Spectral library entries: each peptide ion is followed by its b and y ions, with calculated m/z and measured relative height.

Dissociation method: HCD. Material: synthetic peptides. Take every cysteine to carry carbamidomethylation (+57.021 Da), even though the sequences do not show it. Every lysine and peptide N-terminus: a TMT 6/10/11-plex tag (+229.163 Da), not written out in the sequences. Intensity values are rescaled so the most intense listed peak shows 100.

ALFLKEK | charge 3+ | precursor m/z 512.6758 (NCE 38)
301.207 ... 68 <b1> | 376.276 ... 55 <y1> | 414.291 ... 56 <b2> | 431.792 ... 22 <y3++> | 488.334 ... 33 <y4++>
505.318 ... 50 <y2> | 516.354 ... 23 <b5++> | 561.360 ... 62 <b3> | 561.868 ... 53 <y5++> | 580.876 ... 30 <b6++>
618.410 ... 100 <y6++> | 674.444 ... 24 <b4> | 862.576 ... 11 <y3> | 975.660 ... 7 <y4>

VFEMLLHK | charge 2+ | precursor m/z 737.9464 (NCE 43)
329.239 ... 77 <b1> | 376.276 ... 100 <y1> | 476.307 ... 32 <b2> | 513.335 ... 79 <y2> | 605.350 ... 100 <b3>
626.419 ... 35 <y3> | 736.390 ... 82 <b4> | 739.503 ... 10 <y4> | 849.474 ... 71 <b5> | 870.543 ... 8 <y5>
962.558 ... 21 <b6> | 1146.654 ... 12 <y7>

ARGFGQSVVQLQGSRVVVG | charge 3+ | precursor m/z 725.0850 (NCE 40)
175.108 ... 12 <y2> | 257.669 ... 4 <b3++> | 301.207 ... 14 <b1> | 359.714 ... 10 <b5++> | 423.743 ... 25 <b6++>
467.259 ... 100 <b7++> | 516.793 ... 74 <b8++> | 566.327 ... 40 <b9++> | 616.378 ... 23 <y6> | 630.357 ... 65 <b10++>
673.399 ... 43 <y7> | 686.899 ... 8 <b11++> | 718.420 ... 6 <b5> | 801.458 ... 55 <y8> | 846.478 ... 9 <b6>
901.005 ... 6 <b15++> | 914.542 ... 46 <y9> | 933.510 ... 28 <b7> | 950.539 ... 4 <b16++> | 1032.579 ... 18 <b8>
1042.600 ... 40 <y10> | 1131.647 ... 11 <b9> | 1141.669 ... 23 <y11>

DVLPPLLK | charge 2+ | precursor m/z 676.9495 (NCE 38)
345.197 ... 40 <b1> | 350.252 ... 4 <y4++> | 376.276 ... 23 <y1> | 398.778 ... 19 <y5++> | 444.266 ... 65 <b2>
489.360 ... 14 <y2> | 557.350 ... 84 <b3> | 602.444 ... 6 <y3> | 654.402 ... 6 <b4> | 699.497 ... 24 <y4>
796.549 ... 100 <y5> | 864.539 ... 4 <b6> | 909.633 ... 9 <y6> | 977.623 ... 3 <b7> | 1008.702 ... 4 <y7>

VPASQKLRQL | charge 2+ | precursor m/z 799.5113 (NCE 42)
329.239 ... 92 <b1> | 416.262 ... 5 <y3> | 426.291 ... 3 <b2> | 497.328 ... 3 <b3> | 529.346 ... 5 <y4>
535.342 ... 2 <b6++> | 551.351 ... 2 <y7++> | 584.361 ... 2 <b4> | 635.396 ... 31 <y9++> | 669.935 ... 3 <b8++>
886.604 ... 3 <y5> | 1014.662 ... 1 <y6> | 1101.694 ... 4 <y7> | 1172.731 ... 4 <y8> | 1269.784 ... 100 <y9>

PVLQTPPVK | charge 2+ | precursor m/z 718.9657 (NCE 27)
335.228 ... 2 <y4++> | 376.276 ... 25 <y1> | 426.291 ... 29 <b2> | 539.375 ... 29 <b3> | 572.397 ... 7 <y3>
667.434 ... 39 <b4> | 669.450 ... 100 <y4> | 768.482 ... 67 <b5> | 770.497 ... 30 <y5> | 898.556 ... 15 <y6>
1011.640 ... 14 <y7> | 1061.656 ... 6 <b8> | 1110.708 ... 2 <y8>

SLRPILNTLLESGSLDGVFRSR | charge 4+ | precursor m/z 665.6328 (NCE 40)
175.119 ... 16 <y1> | 262.151 ... 8 <y2> | 283.164 ... 2 <y4++> | 293.697 ... 4 <b3++> | 317.202 ... 5 <b1>
361.209 ... 100 <y6++> | 398.766 ... 2 <b5++> | 418.722 ... 2 <y7++> | 430.286 ... 5 <b2> | 455.308 ... 5 <b6++>
512.329 ... 12 <b7++> | 547.291 ... 4 <y10++> | 562.853 ... 29 <b8++> | 565.320 ... 12 <y4> | 586.387 ... 2 <b3>
590.807 ... 10 <y11++> | 619.395 ... 30 <b9++> | 655.328 ... 7 <y12++> | 675.937 ... 20 <b10++> | 711.870 ... 9 <y13++>
721.410 ... 14 <y6> | 740.458 ... 21 <b11++> | 783.974 ... 5 <b12++> | 812.485 ... 6 <b13++> | 818.936 ... 3 <y15++>
856.001 ... 4 <b14++> | 875.958 ... 3 <y16++> | 932.500 ... 5 <y17++> | 970.057 ... 7 <b16++> | 1023.651 ... 2 <b7>
1124.699 ... 3 <b8> | 1237.783 ... 3 <b9>

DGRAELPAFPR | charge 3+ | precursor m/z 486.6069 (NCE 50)
175.119 ... 68 <y1> | 210.124 ... 5 <y3++> | 272.172 ... 43 <y2> | 279.664 ... 46 <b3++> | 294.169 ... 4 <y5++>
315.182 ... 11 <b4++> | 345.197 ... 44 <b1> | 379.703 ... 100 <b5++> | 402.219 ... 39 <b2> | 419.240 ... 52 <y3>
436.245 ... 18 <b6++> | 484.772 ... 22 <b7++> | 490.277 ... 29 <y4> | 520.290 ... 5 <b8++> | 558.320 ... 5 <b3>
587.330 ... 51 <y5> | 629.357 ... 4 <b4> | 700.414 ... 10 <y6> | 758.399 ... 13 <b5> | 829.457 ... 5 <y7>
871.484 ... 4 <b6> | 900.494 ... 6 <y8> | 968.536 ... 1 <b7>

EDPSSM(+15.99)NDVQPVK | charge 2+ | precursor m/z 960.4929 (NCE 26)
359.213 ... 9 <b1> | 376.276 ... 26 <y1> | 474.240 ... 100 <b2> | 572.397 ... 47 <y3> | 658.325 ... 3 <b4>
700.456 ... 9 <y4> | 723.877 ... 3 <y11++> | 745.357 ... 2 <b5> | 781.390 ... 2 <y12++> | 799.524 ... 18 <y5>
892.392 ... 1 <b6> | 914.551 ... 2 <y6> | 1006.435 ... 1 <b7> | 1028.594 ... 3 <y7> | 1121.462 ... 10 <b8>
1175.629 ... 1 <y8> | 1220.530 ... 4 <b9> | 1348.589 ... 10 <b10> | 1446.746 ... 19 <y11> | 1544.710 ... 3 <b12>

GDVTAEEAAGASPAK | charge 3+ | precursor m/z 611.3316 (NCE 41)
272.686 ... 25 <y3++> | 376.276 ... 100 <y1> | 402.219 ... 18 <b2> | 415.750 ... 7 <y7++> | 447.313 ... 30 <y2>
501.287 ... 19 <b3> | 544.366 ... 73 <y3> | 602.335 ... 34 <b4> | 631.398 ... 26 <y4> | 673.372 ... 54 <b5>
759.456 ... 20 <y6> | 802.414 ... 59 <b6> | 830.493 ... 9 <y7> | 931.457 ... 24 <b7> | 1002.494 ... 10 <b8>

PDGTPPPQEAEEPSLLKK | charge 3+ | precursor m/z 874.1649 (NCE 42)
367.270 ... 2 <y2++> | 376.276 ... 26 <y1> | 423.812 ... 3 <y3++> | 442.250 ... 47 <b2> | 480.355 ... 3 <y4++>
499.271 ... 26 <b3> | 523.871 ... 2 <y5++> | 572.397 ... 18 <y6++> | 600.319 ... 100 <b4> | 636.918 ... 3 <y7++>
697.372 ... 5 <b5> | 701.440 ... 1 <y8++> | 733.534 ... 14 <y2> | 736.958 ... 2 <y9++> | 794.425 ... 2 <b6>
846.618 ... 8 <y3> | 914.035 ... 3 <y12++> | 959.702 ... 3 <y4> | 962.561 ... 5 <y13++> | 1011.088 ... 1 <y14++>
1019.536 ... 1 <b8> | 1046.734 ... 3 <y5> | 1143.786 ... 16 <y6> | 1148.578 ... 1 <b9> | 1272.829 ... 2 <y7>
1401.872 ... 2 <y8> | 1472.909 ... 1 <y9>

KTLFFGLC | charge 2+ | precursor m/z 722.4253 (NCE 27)
179.048 ... 20 <y1> | 292.133 ... 7 <y2> | 349.154 ... 4 <y3> | 474.818 ... 13 <b4++> | 496.222 ... 6 <y4>
548.352 ... 26 <b5++> | 576.863 ... 35 <b6++> | 587.428 ... 2 <b1> | 633.405 ... 100 <b7++> | 643.291 ... 3 <y5>
688.476 ... 2 <b2> | 801.560 ... 4 <b3> | 948.628 ... 7 <b4> | 1095.697 ... 6 <b5> | 1152.718 ... 5 <b6>
1265.802 ... 7 <b7>